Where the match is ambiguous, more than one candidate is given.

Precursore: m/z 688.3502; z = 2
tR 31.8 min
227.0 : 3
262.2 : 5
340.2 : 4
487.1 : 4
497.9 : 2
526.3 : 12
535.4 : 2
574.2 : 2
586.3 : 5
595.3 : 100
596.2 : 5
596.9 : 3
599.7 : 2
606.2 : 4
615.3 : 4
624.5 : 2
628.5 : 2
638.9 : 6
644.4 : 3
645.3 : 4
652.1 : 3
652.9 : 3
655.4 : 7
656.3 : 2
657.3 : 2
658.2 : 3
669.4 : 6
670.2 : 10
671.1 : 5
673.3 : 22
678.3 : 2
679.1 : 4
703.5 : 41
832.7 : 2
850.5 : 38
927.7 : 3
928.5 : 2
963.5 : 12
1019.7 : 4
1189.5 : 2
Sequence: VSPEIFPAGTDSR
Confidence: 99%
Alternative assignments: none
Mods: none
Molecular formula: C60H94N16O21
Cleavages seen: 8 of 12
Order taken from the database: P3-E4, G9-D11, S12-R13
What each peak is: [(262.2, "y2"), (526.3, "b5"), (535.4, "y5"), (586.3, "y11-H2O 2+"), (595.3, "y11 2+"), (606.2, "y6"), (638.9, "y12 2+"), (655.4, "b6-H2O"), (656.3, "b6-H2O M+1"), (673.3, "b6"), (703.5, "y7"), (850.5, "y8"), (963.5, "y9"), (1189.5, "y11")]

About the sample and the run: Recorded for this sample: organism: Thraustochytrium sp; strain: ATCC 26185; material: cells; treatment: NaCl 0 g/L. Digestion protease: trypsin. Fragmentation by CID. The fragment scans are low resolution (about ±0.5 m/z).